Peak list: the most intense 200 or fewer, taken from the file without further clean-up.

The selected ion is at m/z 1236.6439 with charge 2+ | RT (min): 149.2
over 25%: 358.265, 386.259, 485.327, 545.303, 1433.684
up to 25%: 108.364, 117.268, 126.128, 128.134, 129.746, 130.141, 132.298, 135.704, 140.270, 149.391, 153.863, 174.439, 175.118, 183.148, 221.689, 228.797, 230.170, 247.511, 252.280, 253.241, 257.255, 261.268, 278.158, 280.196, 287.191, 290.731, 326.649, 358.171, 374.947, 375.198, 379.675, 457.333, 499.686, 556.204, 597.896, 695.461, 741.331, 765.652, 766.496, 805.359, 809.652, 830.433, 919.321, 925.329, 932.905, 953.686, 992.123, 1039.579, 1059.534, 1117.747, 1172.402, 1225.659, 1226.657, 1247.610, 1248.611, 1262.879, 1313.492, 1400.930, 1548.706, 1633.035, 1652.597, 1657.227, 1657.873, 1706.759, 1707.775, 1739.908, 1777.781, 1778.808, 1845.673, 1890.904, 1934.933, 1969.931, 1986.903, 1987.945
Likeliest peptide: [+229.1629]-GVVPLAGTDGESTTQGLDGLAER
Chance of being right: 0.99
Runners-up: none
Modified residues: a TMT 6/10/11-plex tag on the N-terminus
Molecular formula: C101[13C]4H175N28[15N]O39
Theoretical neutral mass: 2471.2707 Da
Precursor error: +1.0 ppm
Intensity explained: 68%
Bonds covered: 14 of 22
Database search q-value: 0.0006
Protein's organism: Mytilus galloprovincialis
Precursor neutral mass: 2471.273 Da
Residues the ladder does not order: G7-T8, G10-E11, S12-T13, T14-Q15, G16-D18, G19-L20, A21-E22
Fragment assignments: 126.13 = reporter ion; 128.13 = reporter ion; 130.14 = reporter ion; 175.12 = y1; 230.17 = whole tag; 287.19 = b1; 358.17 = y3-NH3; 358.27 = a2; 375.20 = y3; 386.26 = b2; 457.33 = a3; 485.33 = b3; 545.30 = y5; 695.46 = b5; 766.50 = b6; 830.43 = y8; 1039.58 = b9; 1059.53 = y10; 1225.66 = b11; 1226.66 = b11 M+1; 1247.61 = y12; 1248.61 = y12 M+1; 1433.68 = y14; 1548.71 = y15; 1706.76 = y17; 1707.78 = y17 M+1; 1890.90 = y19; 1969.93 = y20-H2O; 1987.95 = y20

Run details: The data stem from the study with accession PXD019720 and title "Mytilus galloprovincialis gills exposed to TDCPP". The sample originates from Mytilus galloprovincialis. The sample: run type: fraction series; material: gills; mixed conditions: control, solvent control (acetone) and TDCPP 10 µg/L at 7 and 28 days; extract: high pH reversed-phase peptide fraction; fraction: fraction 3. Peptides were generated by digestion with trypsin. Analysis was carried out on LTQ Orbitrap Elite.